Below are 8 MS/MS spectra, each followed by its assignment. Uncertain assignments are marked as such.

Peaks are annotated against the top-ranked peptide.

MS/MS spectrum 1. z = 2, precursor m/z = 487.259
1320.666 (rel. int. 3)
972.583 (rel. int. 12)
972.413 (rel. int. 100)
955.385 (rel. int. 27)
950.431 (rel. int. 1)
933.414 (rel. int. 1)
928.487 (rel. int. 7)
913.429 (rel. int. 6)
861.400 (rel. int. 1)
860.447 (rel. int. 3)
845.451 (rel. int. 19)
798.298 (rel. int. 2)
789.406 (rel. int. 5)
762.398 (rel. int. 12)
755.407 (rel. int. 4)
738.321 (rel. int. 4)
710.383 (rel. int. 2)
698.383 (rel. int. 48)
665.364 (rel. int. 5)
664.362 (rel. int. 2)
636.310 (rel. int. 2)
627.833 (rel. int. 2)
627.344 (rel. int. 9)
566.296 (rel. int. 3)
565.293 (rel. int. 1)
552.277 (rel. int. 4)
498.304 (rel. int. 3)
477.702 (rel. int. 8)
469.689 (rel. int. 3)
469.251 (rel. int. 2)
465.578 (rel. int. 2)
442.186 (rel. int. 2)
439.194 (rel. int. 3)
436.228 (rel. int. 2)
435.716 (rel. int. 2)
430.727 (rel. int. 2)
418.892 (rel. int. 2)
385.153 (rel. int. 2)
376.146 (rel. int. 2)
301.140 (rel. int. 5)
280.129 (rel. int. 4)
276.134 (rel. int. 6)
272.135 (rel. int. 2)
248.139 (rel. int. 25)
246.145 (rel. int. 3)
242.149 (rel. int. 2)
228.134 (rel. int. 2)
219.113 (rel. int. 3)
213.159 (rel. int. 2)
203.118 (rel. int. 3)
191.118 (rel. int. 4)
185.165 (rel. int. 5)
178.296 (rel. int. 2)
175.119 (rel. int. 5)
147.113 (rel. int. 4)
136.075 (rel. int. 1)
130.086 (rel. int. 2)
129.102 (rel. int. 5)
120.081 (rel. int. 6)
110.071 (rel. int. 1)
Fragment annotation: 147.113 [y1 +K], 498.304 [y4 +THI], 627.344 [y5 +E], 698.383 [y6 +A], 845.451 [y7 +F], 276.134 [b2 +[Carbamidomethyl]-AF], 129.102 [y1-H2O], 130.086 [y1-NH3], 248.139 [a2], 439.194 [int(AETH)], 110.071 [imm H], 120.081 [imm F]
Best match: [Carbamidomethyl]-AFAETHIK [0.85]
Theoretical neutral mass: 972.5029 Da

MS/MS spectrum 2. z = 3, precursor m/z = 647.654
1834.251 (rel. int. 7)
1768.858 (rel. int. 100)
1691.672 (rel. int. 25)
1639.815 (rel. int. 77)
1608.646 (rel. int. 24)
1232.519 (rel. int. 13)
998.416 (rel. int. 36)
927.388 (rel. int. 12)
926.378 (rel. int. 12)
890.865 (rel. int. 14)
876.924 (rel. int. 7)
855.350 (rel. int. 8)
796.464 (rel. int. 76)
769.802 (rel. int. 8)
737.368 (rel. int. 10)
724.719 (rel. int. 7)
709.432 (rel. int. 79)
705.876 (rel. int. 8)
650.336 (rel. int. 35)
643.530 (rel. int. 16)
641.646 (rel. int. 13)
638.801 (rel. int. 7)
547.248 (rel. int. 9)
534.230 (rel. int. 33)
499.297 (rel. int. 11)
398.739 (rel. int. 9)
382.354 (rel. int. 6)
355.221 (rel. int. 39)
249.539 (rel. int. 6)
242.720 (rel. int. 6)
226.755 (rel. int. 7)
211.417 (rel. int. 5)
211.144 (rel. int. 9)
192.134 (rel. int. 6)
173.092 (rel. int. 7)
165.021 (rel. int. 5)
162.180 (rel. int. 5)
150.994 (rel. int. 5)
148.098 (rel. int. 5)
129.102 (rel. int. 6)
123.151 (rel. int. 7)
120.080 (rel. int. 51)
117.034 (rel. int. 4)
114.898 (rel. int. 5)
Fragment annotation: 499.297 [y4], 709.432 [y6 +PL], 355.221 [y6++], 796.464 [y7 +S], 398.739 [y7++], 1639.815 [y14], 1768.858 [y15 +E], 173.092 [b2 +AT], 998.416 [b9], 1232.519 [b11 +FS], 641.646 [precursor-H2O+++], 211.144 [int(PL)], 120.080 [imm F]
Best match: ATENDIANFFSPLNPIR, carrying a sodium ion in place of a proton (+21.982 Da) at an undetermined site [0.40]

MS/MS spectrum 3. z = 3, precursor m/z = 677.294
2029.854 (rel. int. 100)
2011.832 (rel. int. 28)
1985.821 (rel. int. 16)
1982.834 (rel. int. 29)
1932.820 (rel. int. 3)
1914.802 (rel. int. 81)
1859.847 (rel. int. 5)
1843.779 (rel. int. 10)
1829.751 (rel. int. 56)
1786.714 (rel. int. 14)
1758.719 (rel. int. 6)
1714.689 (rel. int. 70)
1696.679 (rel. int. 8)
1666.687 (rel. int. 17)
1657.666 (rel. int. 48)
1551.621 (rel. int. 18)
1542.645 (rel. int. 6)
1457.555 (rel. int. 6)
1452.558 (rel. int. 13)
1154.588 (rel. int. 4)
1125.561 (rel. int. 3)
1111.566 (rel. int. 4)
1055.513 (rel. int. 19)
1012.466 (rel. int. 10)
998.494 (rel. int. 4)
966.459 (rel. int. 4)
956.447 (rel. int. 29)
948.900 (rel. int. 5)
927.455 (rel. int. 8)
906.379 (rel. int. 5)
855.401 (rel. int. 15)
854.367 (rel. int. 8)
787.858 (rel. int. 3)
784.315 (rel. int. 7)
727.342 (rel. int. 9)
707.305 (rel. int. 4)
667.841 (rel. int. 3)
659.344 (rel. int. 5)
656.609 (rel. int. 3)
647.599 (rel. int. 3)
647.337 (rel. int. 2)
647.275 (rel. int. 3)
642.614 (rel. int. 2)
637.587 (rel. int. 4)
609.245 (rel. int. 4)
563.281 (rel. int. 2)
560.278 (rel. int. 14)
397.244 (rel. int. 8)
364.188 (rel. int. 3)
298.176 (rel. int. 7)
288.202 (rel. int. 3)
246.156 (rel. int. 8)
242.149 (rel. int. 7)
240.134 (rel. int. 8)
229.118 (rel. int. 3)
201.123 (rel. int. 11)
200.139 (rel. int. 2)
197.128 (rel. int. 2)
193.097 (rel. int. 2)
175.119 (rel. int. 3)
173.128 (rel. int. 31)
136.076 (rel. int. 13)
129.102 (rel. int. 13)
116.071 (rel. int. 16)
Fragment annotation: 116.071 [y1 +P], 784.315 [y13++], 1666.687 [y14 +V], 1829.751 [y15 +Y], 201.123 [b2 +SL], 364.188 [b3 +Y], 609.245 [b10++], 707.305 [b12++ +PV], 1542.645 [b13 +E], 1657.666 [b14 +D], 1786.714 [b15 +E], 1914.802 [b16 +K], 906.379 [y15-H2O++], 948.900 [b16-H2O++], 173.128 [a2], 1758.719 [a15], 136.076 [imm Y]
Best match: SLYVAEYHSEPVEDEKP with a calcium ion in place of two protons (+37.947 Da); the site is not settled [0.90]

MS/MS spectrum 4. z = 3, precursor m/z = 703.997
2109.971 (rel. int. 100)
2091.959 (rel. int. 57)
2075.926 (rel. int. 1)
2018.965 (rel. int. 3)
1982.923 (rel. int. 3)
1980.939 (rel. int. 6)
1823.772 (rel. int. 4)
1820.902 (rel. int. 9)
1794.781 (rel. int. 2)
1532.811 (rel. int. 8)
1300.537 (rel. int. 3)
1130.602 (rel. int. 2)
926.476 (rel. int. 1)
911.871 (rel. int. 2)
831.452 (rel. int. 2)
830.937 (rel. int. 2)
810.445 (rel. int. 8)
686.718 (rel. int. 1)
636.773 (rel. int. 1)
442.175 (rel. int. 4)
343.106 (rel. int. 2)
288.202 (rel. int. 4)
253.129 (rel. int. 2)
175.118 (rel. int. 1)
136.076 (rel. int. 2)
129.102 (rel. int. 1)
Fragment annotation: nothing assigned
Best match: no confident match

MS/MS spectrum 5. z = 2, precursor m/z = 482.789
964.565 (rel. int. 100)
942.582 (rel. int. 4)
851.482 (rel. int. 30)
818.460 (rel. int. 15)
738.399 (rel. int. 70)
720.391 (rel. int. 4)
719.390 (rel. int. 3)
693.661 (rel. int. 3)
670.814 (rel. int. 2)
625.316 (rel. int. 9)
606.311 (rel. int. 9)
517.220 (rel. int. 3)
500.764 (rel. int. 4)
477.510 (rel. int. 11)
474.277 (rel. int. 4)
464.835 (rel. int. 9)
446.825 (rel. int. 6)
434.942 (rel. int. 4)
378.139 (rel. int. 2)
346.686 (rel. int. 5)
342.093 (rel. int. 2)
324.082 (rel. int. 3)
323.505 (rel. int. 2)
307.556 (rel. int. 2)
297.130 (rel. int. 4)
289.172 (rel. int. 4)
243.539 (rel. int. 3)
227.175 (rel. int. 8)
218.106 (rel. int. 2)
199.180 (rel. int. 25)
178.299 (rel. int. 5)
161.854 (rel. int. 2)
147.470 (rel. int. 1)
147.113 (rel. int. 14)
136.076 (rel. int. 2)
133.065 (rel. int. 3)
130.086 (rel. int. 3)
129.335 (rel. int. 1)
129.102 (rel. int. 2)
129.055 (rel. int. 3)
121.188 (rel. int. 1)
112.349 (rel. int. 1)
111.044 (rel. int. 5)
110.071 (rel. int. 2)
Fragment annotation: 147.113 [y1 +K], 625.316 [y5], 738.399 [y6 +L], 851.482 [y7 +L], 227.175 [b2 +LL], 606.311 [b5 +LE[Cation:Na]D], 719.390 [b6 +L], 818.460 [b7 +V], 129.102 [y1-H2O], 130.086 [y1-NH3], 720.391 [y6-H2O], 199.180 [a2], 474.277 [precursor-NH3++], 964.565 [precursor]
Best match: LLLEDLVK and a sodium ion in place of a proton (+21.982 Da), position not fixed by the fragments [0.90]

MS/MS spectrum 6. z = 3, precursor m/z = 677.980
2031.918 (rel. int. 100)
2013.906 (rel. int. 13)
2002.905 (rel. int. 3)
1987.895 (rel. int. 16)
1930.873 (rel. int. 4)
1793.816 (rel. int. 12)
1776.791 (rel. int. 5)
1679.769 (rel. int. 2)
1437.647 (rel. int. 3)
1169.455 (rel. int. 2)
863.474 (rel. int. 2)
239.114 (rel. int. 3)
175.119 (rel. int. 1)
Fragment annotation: 175.119 [y1 +R], 863.474 [y7], 1679.769 [y13], 1793.816 [y14 +N], 1930.873 [y15 +H], 239.114 [b2 +TH], 1169.455 [b9], 1776.791 [y14-NH3], 2031.918 [precursor]
Best match: THNLEPYFESFINNLR plus a calcium ion in place of two protons (+37.947 Da), site not determined [0.40]

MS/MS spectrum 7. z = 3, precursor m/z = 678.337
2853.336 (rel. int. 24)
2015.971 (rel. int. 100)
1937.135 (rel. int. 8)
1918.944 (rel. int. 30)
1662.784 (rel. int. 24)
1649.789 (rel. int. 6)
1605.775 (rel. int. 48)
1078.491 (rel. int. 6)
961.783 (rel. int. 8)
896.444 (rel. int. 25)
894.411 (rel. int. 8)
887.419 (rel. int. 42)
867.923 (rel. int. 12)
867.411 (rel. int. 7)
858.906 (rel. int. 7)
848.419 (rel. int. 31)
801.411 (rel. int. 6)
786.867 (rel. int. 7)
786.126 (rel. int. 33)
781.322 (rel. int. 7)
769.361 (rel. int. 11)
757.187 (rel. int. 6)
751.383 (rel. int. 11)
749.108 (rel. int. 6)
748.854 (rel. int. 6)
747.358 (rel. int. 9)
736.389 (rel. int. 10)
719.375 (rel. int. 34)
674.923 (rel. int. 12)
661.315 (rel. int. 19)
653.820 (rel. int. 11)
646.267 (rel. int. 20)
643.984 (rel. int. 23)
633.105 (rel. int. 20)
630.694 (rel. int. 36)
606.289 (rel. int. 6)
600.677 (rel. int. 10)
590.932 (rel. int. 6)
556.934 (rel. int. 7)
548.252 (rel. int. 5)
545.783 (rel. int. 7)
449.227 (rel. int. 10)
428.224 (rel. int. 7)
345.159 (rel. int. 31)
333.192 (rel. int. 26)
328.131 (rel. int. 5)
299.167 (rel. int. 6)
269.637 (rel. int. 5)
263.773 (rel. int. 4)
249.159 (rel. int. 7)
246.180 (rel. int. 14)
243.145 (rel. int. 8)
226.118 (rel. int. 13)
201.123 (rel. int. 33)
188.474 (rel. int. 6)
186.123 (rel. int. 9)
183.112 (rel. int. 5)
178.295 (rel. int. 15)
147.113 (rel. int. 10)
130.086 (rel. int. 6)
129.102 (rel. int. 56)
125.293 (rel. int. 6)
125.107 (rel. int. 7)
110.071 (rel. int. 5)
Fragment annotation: 147.113 [y1 +K], 246.180 [y2 +V], 606.289 [y5 +AC[Carbamidomethyl]E], 719.375 [y6 +L], 848.419 [y7 +E], 545.783 [y9++ +NK], 653.820 [y11++ +TD], 1605.775 [y13 +LE[Carbamidomethyl]], 1662.784 [y14 +G], 1918.944 [y16 +KQ], 243.145 [b2 +NK], 428.224 [b4 +QG], 894.411 [b15++], 129.102 [y1-H2O], 130.086 [y1-NH3], 887.419 [y15-NH3++], 226.118 [b2-NH3], 345.159 [int(LAC[Carbamidomethyl])]
Best match: NKQGLE[Carbamidomethyl]TDNKELAC[Carbamidomethyl]EVK [0.65]

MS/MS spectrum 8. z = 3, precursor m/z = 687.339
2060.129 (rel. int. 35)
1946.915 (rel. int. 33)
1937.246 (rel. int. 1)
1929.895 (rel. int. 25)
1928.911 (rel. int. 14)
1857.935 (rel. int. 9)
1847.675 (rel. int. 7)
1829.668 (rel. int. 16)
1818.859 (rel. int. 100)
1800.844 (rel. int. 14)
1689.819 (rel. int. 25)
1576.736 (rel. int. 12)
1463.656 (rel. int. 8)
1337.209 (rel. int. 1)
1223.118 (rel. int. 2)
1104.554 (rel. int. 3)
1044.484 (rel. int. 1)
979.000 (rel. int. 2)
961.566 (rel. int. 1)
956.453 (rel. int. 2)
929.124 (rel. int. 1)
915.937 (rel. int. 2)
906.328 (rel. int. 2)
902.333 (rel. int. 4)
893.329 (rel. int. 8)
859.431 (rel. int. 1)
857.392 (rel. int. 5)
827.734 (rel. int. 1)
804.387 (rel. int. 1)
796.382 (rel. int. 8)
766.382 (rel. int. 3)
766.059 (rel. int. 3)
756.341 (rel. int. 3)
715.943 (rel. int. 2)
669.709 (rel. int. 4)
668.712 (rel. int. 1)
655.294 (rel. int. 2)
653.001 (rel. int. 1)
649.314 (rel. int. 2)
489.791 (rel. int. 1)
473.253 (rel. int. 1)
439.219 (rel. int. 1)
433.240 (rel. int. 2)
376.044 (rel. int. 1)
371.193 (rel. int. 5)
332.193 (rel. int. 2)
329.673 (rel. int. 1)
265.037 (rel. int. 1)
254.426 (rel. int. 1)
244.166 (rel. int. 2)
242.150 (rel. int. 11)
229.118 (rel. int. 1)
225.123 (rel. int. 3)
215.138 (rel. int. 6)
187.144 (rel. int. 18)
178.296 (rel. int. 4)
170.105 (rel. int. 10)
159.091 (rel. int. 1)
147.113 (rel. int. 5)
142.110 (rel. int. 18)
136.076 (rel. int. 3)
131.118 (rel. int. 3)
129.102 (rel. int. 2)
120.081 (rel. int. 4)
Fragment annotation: 147.113 [y1 +K], 439.219 [y3 +YE], 655.294 [y5 +SE], 756.341 [y6 +T], 857.392 [y7 +T], 956.453 [y8 +V], 1463.656 [y12], 1576.736 [y13 +I], 1689.819 [y14 +I], 1818.859 [y15 +E], 1946.915 [y16 +Q], 242.150 [b2 +IQ], 371.193 [b3 +E], 1104.554 [b9], 129.102 [y1-H2O], 1800.844 [y15-H2O], 1928.911 [y16-H2O], 1929.895 [y16-NH3], 225.123 [b2-NH3], 229.118 [int(LD)], 136.076 [imm Y]
Best match: IQEIIEQLDVTTSEYEK with a sodium ion in place of a proton (+21.982 Da); the site is not settled [0.90]

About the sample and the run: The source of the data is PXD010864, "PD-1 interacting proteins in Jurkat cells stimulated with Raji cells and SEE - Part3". The biological material was derived from Homo sapiens. Affinity purification-mass spectrometry of Twin-Strep-tagged PD-1 expressed in Jurkat T cells to define the PD-1 interactome after contact with Raji B cells, with or without PD-L1 and the superantigen SEE. Cells were lysed before or 2 and 5 min after contact, with untagged PD-1 Jurkat cells as specificity controls, in three biological replicates. The runs here are peak lists from data-dependent runs used for spectral library building. The proteins were cleaved with trypsin. Instrument for these spectra: Orbitrap Fusion Lumos. Charge deconvolution was applied to those fragments whose charge was readable.